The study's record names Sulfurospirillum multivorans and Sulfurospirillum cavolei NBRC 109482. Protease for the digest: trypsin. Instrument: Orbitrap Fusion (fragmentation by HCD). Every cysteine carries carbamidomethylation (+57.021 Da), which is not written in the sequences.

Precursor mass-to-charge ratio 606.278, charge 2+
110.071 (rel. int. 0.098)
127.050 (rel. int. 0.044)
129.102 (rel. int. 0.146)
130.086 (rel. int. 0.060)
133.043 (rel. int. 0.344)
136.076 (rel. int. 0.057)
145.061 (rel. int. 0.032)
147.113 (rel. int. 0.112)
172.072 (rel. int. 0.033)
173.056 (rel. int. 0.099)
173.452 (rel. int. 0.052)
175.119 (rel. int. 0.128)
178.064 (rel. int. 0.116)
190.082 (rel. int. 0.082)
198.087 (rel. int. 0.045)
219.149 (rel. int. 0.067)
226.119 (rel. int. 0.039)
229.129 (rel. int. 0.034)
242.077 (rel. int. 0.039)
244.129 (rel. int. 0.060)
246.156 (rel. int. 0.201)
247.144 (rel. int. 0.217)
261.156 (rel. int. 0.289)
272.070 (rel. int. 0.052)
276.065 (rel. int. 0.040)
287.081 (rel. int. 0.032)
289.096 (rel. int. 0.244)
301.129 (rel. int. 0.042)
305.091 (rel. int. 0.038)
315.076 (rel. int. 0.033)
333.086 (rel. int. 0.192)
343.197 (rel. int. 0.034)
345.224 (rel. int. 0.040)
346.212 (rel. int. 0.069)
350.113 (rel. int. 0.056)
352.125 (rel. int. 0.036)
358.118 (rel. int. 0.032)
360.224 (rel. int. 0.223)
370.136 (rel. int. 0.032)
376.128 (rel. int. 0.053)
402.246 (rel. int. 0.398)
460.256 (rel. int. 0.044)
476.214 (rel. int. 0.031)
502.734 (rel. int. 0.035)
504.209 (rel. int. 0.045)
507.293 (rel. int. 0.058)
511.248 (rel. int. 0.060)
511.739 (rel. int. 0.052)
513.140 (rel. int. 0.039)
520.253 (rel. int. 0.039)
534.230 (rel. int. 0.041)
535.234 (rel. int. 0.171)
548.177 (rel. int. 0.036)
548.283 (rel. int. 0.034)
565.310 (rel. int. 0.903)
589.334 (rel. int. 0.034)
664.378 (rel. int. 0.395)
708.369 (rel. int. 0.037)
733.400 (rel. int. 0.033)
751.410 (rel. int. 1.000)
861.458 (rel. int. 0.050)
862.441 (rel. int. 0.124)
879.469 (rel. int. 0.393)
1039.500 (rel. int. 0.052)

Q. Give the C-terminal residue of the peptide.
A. Residue: arginine (R).

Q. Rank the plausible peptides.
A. GDCQSVYGVAR
Confidence: high, 99%
Next best: -

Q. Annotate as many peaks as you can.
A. {"C(cam) immonium": 133.04, "Y immonium": 136.08, "a2": 145.06, "b2": 173.06, "y1": 175.12, "y2-NH3": 229.13, "y2": 246.16, "int(DC)": 276.07, "int(CQ)": 289.10, "a3": 305.09, "b3-H2O": 315.08, "b3": 333.09, "y3": 345.22, "int(CQS-H2O)": 358.12, "int(CQS)": 376.13, "y4": 402.25, "y9-H2O²⁺": 511.25, "y9-NH3²⁺": 511.74, "y9²⁺": 520.25, "b5": 548.18, "y5-NH3": 548.28, "y5": 565.31, "y6": 664.38, "y7-H2O": 733.40, "y7": 751.41, "y8-H2O": 861.46, "y8-NH3": 862.44, "y8": 879.47, "y9": 1039.50}

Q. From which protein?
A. Phenylalanine--tRNA ligase beta subunit (pheT, A0A2D3WHJ0, Sulfurospirillum cavolei), residues 169 to 179; it is shared, with other genes numbering 1.

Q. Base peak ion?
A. At m/z 751.410 the ion is y7, which denotes the last 7 residues (SVYGVAR), charge 1+.